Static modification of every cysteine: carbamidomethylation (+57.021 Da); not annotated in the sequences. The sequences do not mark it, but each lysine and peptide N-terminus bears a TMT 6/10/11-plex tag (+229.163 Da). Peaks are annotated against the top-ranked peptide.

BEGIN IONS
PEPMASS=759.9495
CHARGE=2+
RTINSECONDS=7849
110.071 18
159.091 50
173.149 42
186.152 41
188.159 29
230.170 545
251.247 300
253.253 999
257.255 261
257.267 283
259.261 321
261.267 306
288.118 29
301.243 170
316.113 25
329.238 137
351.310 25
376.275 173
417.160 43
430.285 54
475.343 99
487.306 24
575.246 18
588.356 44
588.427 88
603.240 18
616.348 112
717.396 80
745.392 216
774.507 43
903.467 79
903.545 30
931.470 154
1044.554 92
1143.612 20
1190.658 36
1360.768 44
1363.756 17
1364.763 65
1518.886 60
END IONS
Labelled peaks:
376.275,y1 +K
475.343,y2 +V
588.427,y3 +L
774.507,y4 +W
903.545,y5 +E
1190.658,y8 +TGE
329.238,b1 +V
430.285,b2 +T
487.306,b3 +G
616.348,b4 +E
745.392,b5 +E
931.470,b6 +W
1044.554,b7 +L
1143.612,b8 +V
301.243,a1
588.356,a4
717.396,a5
1518.886,p
288.118,int(TGE)
316.113,int(GEE)
417.160,int(TGEE)
159.091,imm(W)
230.170,intact tag
Top candidate: VTGEEWLVK
Probability: 99%
Elemental formula: C65[13C]8H117N13[15N]2O19
Precursor error: -1.0 ppm
Explained intensity: 45%
Cleavages seen: 8 of 8
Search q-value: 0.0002
Observed mass: 1517.884 Da

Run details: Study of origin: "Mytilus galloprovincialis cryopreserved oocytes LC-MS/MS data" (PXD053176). The sample was sourced from Mytilus galloprovincialis. Sample details: material: oocytes; multiplexed conditions: seawater control, DMSO 1.5 M, ethylene glycol 1.5 M, each cryoprotectant with flash freezing or monitored slow freezing; fraction: 5. Enzyme: trypsin. The spectra were recorded on LTQ Orbitrap Elite.